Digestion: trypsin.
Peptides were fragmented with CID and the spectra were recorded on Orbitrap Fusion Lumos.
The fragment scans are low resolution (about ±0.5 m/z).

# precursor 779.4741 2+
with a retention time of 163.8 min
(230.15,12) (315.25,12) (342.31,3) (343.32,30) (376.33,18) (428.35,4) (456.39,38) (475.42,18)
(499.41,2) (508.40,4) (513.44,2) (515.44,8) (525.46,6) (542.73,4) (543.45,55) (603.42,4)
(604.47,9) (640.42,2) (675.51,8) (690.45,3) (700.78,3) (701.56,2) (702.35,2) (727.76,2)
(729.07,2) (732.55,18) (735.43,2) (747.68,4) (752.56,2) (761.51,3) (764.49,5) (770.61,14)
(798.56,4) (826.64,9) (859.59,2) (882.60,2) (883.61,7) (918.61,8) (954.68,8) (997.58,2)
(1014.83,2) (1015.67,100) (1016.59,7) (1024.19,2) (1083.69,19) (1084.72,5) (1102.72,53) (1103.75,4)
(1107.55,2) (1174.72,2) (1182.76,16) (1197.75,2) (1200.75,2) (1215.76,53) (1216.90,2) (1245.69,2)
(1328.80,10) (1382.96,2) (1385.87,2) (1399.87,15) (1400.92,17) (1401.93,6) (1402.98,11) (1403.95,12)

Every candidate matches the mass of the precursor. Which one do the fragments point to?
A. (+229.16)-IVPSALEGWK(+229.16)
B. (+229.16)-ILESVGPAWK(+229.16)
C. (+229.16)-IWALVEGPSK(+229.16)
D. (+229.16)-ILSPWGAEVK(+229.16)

D ((+229.16)-ILSPWGAEVK(+229.16)).

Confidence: almost certain, 99%
Assignments: a1 315.25, b1 343.32, y1 376.33, a2 428.35, b2 456.39, y2 475.42, y7++ 508.40, a3 515.44, b3-H2O 525.46, b3 543.45, y3 604.47, y4 675.51, y5 732.55, p-H2O++ 770.61, a5 798.56, b5 826.64, b6 883.61, y6 918.61, b7 954.68, y7-H2O 997.58, y7 1015.67, y7 M+1 1016.59, b8 1083.69, y8 1102.72, y8 M+1 1103.75, b9 1182.76, y9-H2O 1197.75, y9 1215.76, y9 M+1 1216.90